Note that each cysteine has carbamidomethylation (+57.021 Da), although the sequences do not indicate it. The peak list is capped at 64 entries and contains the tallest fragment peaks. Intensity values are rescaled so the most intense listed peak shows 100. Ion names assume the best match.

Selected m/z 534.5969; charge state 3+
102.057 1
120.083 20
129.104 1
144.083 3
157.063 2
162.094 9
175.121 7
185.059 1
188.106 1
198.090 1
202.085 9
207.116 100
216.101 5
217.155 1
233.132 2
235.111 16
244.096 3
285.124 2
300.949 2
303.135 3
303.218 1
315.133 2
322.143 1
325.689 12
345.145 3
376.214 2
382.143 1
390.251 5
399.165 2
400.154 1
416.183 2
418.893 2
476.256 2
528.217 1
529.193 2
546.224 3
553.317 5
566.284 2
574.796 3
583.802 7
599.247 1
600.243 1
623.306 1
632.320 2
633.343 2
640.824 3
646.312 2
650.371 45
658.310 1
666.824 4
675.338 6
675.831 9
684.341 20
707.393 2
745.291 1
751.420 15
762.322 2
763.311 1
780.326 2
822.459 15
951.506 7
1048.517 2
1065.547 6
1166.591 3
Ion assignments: 175.121: y(1) +R; 303.218: y(2) +K; 390.251: y(3) +S; 553.317: y(4) +Y; 650.371: y(5) +P; 325.689: y(5)++; 751.420: y(6) +T; 376.214: y(6)++; 822.459: y(7) +A; 951.506: y(8) +E; 476.256: y(8)++; 1065.547: y(9) +N; 1166.591: y(10) +T; 583.802: y(10)++; 640.824: y(11)++ +N; 684.341: y(12)++ +S; 235.111: b(2) +SF; 322.143: b(3) +S; 780.326: b(7); 633.343: y(5)-NH3; 1048.517: y(9)-NH3; 574.796: y(10)-H2O++; 675.338: y(12)-H2O++; 675.831: y(12)-NH3++; 762.322: b(7)-H2O; 207.116: a(2); 188.106: NT-CO internal; 198.090: NT-H2O internal; 202.085: SN internal; 216.101: NT internal; 244.096: NE internal; 285.124: SNT-H2O internal; 303.135: SNT internal; 315.133: NEA internal; 345.145: TNE internal; 416.183: TNEA internal; 102.057: E immonium; 120.083: F immonium
Call: SFSNTNEATPYSKR - 99%
Modified residues: none
Elemental formula: C68H104N20O25
Theoretical neutral mass: 1600.7481 Da
Intensity explained: 87%
Cleavages seen: 12 of 13
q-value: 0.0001
Source protein: Cell division protein FtsZ (ftsZ, A0AAW8R9A9)
Residues: 333-346
Taxon: Carnobacterium divergens

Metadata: The sample: material: bacterial cells; medium: meat simulation medium; time: exponential growth phase. Digestion of the proteins employed trypsin. Fragmentation was carried out by HCD, with Q Exactive HF-X as the instrument.